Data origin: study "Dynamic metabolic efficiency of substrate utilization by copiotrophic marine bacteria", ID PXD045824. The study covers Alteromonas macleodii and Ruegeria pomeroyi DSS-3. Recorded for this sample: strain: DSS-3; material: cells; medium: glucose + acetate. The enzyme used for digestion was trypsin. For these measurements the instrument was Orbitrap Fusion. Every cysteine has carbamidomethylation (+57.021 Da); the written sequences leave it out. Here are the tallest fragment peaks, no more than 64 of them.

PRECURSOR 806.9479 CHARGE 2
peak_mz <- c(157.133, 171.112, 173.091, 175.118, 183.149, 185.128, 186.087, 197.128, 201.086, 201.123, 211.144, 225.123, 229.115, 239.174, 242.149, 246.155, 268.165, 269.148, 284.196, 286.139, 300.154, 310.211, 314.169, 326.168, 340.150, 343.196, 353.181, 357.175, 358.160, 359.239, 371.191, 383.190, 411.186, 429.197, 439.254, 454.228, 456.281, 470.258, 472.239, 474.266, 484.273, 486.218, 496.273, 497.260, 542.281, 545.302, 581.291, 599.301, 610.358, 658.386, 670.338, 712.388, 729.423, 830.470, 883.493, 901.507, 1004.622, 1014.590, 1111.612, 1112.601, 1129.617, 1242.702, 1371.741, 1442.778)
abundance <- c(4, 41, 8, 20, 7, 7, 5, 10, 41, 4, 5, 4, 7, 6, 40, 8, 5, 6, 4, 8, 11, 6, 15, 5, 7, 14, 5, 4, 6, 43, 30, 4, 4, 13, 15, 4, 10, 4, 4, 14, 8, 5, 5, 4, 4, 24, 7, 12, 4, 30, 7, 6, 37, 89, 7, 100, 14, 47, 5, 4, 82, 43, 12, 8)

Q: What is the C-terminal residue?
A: That is arginine (R).

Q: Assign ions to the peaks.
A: 157.133 = LA-CO internal, 171.112 = b2, 173.091 = AT internal, 175.118 = y1, 185.128 = LA internal, 201.086 = AE internal, 242.149 = b3, 246.155 = y2, 300.154 = DLA internal, 314.169 = LAE internal, 340.150 = ELD-H2O internal, 343.196 = a4, 353.181 = b4-H2O, 358.160 = ELD internal, 359.239 = y3, 371.191 = b4, 429.197 = AELD internal, 456.281 = a5, 474.266 = y4, 484.273 = b5, 545.302 = y5, 581.291 = b6-H2O, 599.301 = b6, 658.386 = y6, 712.388 = b7, 729.423 = y7, 830.470 = y8, 883.493 = y9-H2O, 901.507 = y9, 1014.590 = y10, 1111.612 = y11-H2O, 1112.601 = y11-NH3, 1129.617 = y11, 1242.702 = y12, 1371.741 = y13, 1442.778 = y14

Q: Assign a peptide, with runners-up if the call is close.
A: GLAELDLATALADLAR (confidence 99%)